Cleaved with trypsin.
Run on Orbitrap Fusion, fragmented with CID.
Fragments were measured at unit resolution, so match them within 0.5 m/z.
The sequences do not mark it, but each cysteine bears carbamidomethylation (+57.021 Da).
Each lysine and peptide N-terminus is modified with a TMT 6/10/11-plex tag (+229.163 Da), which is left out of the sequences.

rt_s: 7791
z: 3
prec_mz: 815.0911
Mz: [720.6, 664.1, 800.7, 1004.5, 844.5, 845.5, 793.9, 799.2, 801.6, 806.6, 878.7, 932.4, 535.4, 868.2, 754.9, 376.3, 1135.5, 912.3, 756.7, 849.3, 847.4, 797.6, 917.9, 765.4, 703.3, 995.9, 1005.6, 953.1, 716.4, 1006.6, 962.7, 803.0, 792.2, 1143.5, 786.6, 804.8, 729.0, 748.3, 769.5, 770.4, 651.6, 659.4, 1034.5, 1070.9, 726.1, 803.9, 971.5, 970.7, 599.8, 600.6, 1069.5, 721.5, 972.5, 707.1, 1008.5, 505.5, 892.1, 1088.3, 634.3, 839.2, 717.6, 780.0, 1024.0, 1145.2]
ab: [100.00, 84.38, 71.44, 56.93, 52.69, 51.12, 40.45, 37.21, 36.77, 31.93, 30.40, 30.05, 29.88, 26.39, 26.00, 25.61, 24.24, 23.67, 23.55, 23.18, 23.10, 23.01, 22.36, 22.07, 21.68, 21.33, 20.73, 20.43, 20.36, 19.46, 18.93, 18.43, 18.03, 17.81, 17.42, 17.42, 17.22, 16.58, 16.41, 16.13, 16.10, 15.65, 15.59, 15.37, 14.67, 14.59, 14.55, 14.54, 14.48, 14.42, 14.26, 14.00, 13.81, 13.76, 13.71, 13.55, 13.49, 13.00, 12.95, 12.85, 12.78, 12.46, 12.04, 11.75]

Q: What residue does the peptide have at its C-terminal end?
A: K, lysine.

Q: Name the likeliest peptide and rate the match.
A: ELSEIMHEQICPLEEK (confidence 99%)

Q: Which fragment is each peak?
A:
376.3 → y1
505.5 → y2
535.4 → b7++
599.8 → b8++
634.3 → y3
664.1 → b9++
720.6 → b10++
756.7 → y10++
800.7 → b11++
844.5 → y5
878.7 → y12++
932.4 → b6
1004.5 → y6
1005.6 → y6 13C
1034.5 → b15++
1069.5 → b7

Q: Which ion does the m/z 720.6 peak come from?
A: That's b10++ at m/z 720.6, in other words the first 10 residues (ELSEIMHEQI), charge 2+.

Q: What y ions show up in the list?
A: y1, y2, y3, y5, y6, y10 and y12.